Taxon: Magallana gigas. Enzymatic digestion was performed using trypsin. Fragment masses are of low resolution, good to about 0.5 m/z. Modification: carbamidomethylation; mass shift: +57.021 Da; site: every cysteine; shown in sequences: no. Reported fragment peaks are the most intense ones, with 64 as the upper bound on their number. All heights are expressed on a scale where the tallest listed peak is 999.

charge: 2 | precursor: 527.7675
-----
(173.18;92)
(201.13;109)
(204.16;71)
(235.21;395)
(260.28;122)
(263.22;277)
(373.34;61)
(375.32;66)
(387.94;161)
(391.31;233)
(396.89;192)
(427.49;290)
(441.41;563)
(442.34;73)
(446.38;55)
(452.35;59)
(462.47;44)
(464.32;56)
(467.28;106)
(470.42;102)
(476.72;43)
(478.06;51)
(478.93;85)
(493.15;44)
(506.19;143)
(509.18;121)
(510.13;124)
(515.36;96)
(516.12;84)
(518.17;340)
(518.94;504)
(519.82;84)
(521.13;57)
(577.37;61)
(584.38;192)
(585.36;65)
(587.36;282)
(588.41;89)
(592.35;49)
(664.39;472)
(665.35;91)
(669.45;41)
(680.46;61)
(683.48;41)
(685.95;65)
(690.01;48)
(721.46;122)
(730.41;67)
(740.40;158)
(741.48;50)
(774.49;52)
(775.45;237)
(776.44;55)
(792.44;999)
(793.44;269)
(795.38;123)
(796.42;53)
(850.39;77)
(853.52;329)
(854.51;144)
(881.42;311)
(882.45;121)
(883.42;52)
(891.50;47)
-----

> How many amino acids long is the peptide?
Peptide length = 9 residues.

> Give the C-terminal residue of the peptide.
The residue is lysine (K).

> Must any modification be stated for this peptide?
No modification to report.

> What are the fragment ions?
235.21 = a2 | 260.28 = y2 | 263.22 = b2 | 373.34 = b3-18 | 375.32 = y3 | 387.94 = y7-18(2+) | 391.31 = b3 | 396.89 = y7(2+) | 446.38 = y8(2+) | 506.19 = y4 | 518.94 = precursor-18(2+) | 577.37 = y5 | 664.39 = y6 | 665.35 = y6 M+1 | 680.46 = b6 | 774.49 = y7-18 | 775.45 = y7-17 | 776.44 = y7-17 M+1 | 792.44 = y7 | 793.44 = y7 M+1 | 795.38 = b7 | 796.42 = b7 M+1

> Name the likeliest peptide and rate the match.
YVQSAMDLK
ID confidence: firm

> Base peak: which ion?
m/z 792.44 is labelled y7, which refers to the last 7 residues (QSAMDLK), charge 1+.